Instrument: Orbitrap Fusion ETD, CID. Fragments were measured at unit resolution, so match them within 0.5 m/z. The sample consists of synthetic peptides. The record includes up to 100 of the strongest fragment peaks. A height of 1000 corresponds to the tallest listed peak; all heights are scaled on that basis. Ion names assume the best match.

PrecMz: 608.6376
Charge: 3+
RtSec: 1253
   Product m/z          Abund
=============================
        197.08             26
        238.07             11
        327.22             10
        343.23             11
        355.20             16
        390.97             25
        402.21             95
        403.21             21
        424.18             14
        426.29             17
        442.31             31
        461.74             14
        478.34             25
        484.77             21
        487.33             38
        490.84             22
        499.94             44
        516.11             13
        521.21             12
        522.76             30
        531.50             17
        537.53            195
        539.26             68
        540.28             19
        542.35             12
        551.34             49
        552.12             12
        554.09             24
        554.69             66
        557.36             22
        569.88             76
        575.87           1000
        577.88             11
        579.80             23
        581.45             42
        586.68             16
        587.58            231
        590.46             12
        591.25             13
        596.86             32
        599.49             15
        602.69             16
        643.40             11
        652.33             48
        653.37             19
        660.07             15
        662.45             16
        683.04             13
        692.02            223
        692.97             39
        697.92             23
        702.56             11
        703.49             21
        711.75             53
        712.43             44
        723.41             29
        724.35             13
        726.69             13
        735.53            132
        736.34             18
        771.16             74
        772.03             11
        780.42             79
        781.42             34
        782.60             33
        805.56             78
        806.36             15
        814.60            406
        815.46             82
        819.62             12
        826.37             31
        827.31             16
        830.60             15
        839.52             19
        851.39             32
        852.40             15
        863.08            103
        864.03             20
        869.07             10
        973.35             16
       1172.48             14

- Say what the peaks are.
  402.21: y4, 652.33: y6 +LH, 723.41: y7 +A, 780.42: y8 +G, 851.39: y9 +A, 499.94: y10++ +M[+15.9949], 557.36: y11++ +D, 692.02: y14++ +PTA, 735.53: y15++ +S, 814.60: y17++ +SA, 863.08: y18++ +P, 575.87: y18+++, 197.08: b2 +VP, 442.31: b5 +SAS, 826.37: b9, 487.33: b10++ +M[+15.9949], 522.76: b11++ +A, 551.34: b12++ +G, 711.75: b15++ +ALH, 478.34: b10-H2O++, 537.53: y17-H2O+++ or y17-NH3+++, 403.21: y4 iso1, 653.37: y6 iso1, 724.35: y7 iso1, 781.42: y8 iso1, 827.31: b9 iso1, 852.40: y9 iso1

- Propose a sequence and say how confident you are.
  VPSASPTADM[+15.9949]AGALHPSAK
Chance of being right: 99%
Also possible: nothing close

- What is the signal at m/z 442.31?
  What appears at m/z 442.31 is b5, namely the first 5 residues (VPSAS), charge 1+.

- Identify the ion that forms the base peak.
  At m/z 575.87 the ion is y18+++, which denotes the last 18 residues (PSASPTADMAGALHPSAK), charge 3+.

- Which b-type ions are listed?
  b2, b5, b9, b10, b11, b12 and b15.